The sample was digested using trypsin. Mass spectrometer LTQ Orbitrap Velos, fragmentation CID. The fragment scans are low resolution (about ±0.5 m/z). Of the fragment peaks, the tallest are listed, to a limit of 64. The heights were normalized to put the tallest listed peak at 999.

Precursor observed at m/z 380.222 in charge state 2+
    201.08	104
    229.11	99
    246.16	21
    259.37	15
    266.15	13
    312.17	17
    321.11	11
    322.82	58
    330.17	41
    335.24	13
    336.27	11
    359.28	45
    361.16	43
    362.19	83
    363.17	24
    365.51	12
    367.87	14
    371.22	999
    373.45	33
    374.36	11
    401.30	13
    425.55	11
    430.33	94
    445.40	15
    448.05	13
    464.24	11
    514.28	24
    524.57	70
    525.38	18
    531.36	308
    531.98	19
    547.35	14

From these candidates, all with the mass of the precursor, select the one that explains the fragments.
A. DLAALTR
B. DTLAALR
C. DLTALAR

The answer is DLTALAR, option C.

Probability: 0.99
Peak labels: {"a2": 201.08, "b2": 229.11, "y2": 246.16, "y6++": 322.82, "b3": 330.17, "y3": 359.28, "p-H2O++": 371.22, "y4": 430.33, "y5": 531.36}